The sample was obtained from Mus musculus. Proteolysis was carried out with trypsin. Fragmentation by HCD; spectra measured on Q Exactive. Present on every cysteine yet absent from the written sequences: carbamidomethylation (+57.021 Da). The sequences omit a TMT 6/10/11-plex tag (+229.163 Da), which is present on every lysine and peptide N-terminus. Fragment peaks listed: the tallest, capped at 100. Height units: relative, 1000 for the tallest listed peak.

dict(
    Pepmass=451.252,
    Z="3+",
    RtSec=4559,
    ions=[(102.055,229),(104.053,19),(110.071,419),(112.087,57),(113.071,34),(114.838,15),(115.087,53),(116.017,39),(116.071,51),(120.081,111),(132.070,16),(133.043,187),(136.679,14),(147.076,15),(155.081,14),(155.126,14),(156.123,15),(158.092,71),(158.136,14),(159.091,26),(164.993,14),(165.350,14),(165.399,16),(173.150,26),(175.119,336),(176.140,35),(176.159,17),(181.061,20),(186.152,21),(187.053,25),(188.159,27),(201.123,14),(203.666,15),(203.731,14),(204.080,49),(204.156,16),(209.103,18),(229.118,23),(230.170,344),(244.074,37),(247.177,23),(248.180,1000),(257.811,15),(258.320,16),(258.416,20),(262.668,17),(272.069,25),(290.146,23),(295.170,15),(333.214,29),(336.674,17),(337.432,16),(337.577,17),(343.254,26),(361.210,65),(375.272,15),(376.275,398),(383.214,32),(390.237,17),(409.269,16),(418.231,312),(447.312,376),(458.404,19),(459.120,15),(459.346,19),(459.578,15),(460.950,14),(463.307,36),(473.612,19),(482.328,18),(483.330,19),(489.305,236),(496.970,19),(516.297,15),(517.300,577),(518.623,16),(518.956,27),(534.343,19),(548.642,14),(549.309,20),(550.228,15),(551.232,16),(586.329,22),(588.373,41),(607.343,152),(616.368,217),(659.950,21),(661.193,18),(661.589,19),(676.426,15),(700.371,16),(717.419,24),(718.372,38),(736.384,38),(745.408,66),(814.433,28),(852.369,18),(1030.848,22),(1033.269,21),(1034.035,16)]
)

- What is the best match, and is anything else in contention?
  #1 MGVVECAK 0.99

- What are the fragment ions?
  immonium E 102.055 | immonium M 104.053 | immonium C(cam) 133.043 | tag ion 230.170 | a1 333.214 | b1 361.210 | y1 376.275 | a2 390.237 | b2 418.231 | y2 447.312 | a3 489.305 | b3 517.300 | a4 588.373 | y3 607.343 | b4 616.368 | a5 717.419 | y4-H2O 718.372 | y4 736.384 | b5 745.408